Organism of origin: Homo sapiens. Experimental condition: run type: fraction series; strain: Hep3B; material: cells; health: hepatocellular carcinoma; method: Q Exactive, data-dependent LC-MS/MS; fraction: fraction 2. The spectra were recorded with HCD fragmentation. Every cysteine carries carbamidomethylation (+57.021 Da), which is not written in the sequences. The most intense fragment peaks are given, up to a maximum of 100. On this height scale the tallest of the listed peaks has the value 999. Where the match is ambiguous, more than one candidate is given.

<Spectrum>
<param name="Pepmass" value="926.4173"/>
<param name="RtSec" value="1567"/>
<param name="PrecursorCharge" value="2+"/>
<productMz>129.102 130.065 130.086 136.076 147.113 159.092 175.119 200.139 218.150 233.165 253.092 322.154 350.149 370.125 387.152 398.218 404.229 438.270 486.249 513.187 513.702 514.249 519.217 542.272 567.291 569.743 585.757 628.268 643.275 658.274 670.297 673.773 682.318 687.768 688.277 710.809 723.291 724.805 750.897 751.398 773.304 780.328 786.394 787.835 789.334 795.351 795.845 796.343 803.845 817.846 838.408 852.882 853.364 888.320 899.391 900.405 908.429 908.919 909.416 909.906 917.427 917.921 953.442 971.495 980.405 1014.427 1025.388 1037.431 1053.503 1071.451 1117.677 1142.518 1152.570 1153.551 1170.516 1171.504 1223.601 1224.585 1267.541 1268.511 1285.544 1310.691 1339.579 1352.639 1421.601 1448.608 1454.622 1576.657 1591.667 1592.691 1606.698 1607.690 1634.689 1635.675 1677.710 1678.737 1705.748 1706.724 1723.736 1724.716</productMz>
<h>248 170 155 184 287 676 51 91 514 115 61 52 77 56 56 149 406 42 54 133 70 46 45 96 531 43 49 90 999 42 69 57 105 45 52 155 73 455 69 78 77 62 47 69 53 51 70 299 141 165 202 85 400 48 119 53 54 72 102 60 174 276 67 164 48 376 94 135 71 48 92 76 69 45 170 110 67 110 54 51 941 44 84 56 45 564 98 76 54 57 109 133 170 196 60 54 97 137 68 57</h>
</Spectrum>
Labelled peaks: y1 = 147.113, y2 = 218.150, y3 = 404.229, y4 = 567.291, y5 = 682.318, y7 = 838.408, y8 = 953.442, y11 = 1339.579, y11^2 = 670.297, y12 = 1454.622, y13 = 1591.667, y13^2 = 796.343, y14^2 = 852.882, b3 = 398.218, b5 = 628.268, b7 = 899.391, b8 = 1014.427, b9 = 1071.451, b10 = 1170.516, b10^2 = 585.757, b11 = 1285.544, b11^2 = 643.275, b12 = 1448.608, b12^2 = 724.805, b13 = 1634.689, b13^2 = 817.846, b14^2 = 853.364, y1-18 = 129.102, y1-17 = 130.086, y2-18 = 200.139, y13-17^2 = 787.835, b11-18 = 1267.541, b11-17 = 1268.511, a2 = 233.165, a10 = 1142.518, a13 = 1606.698, int(HD) = 253.092, int(YW-28) = 322.154, int(YW) = 350.149, int(DDGV) = 387.152, imm Y = 136.076, imm W = 159.092, a13+i = 1607.690
Rank 1: FLHDDRDDGVDYWAK
Assignment confidence: 99%
Not ruled out: n/a
Modifications: none | Elemental formula: C83H114N22O27 | Theoretical neutral mass: 1850.8224 Da | Error: -1.3 ppm | Explained intensity: 68% | Backbone bonds with an ion: 13 of 14 | Taxon: Homo sapiens | Measured neutral mass: 1850.820 Da | Order taken from the database: R6-D7